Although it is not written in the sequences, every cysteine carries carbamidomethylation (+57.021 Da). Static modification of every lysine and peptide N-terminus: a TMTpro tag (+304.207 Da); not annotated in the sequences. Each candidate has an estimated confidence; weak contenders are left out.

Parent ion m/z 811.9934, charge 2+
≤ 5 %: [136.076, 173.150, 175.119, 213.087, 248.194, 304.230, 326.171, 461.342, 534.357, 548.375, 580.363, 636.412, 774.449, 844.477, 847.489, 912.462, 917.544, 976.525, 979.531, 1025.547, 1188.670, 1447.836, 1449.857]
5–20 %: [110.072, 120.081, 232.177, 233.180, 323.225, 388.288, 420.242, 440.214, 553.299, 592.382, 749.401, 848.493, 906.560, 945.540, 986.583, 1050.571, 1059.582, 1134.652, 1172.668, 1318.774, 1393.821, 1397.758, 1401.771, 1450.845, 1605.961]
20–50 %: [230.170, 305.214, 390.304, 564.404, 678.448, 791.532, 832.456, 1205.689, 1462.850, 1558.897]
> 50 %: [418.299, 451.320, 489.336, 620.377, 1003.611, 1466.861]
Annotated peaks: b1 418.299; b2 489.336; y6 1003.611; b3 620.377; y1 451.320; cleaved tag 305.214; a1 390.304; y4 791.532; b5 832.456; y8 1205.689; y2 564.404; y3 678.448; b7 1059.582; y7 1134.652; a3 592.382; b8 1172.668; b6 945.540; PDLN internal 440.214; y5 906.560; y6-NH3 986.583; PDLNL internal 553.299; y8-NH3 1188.670; PD internal 213.087; PDL internal 326.171; a6 917.544; a2 461.342
Best hit: IAMPDLNLK (prob. 0.99)
Mods: only the fixed ones; Elemental formula: C61[13C]14H129N13[15N]4O19S; Mass error: +0.0 ppm; Backbone bonds with an ion: 8 of 8; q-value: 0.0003; Source protein: LOW QUALITY PROTEIN: neuroblast differentiation-associated protein AHNAK-like (LOC103063636, A0A9F5N5L0); Position in protein: 157-165; Taxon: Python bivittatus; Measured neutral mass: 1621.972 Da

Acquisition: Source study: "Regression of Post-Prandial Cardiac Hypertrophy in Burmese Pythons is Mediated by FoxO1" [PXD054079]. This sample is of Python bivittatus origin. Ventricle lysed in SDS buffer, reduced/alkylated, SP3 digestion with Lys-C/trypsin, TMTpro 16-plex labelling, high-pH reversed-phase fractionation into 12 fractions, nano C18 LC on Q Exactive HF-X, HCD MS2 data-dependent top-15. Sample conditions: material: heart ventricle tissue; mixed: pooled feeding timepoints (TMT multiplex). Protease: trypsin. Acquisition was done on Q Exactive HF-X. Fragments with a clear isotope pattern were recalculated as singly charged ions.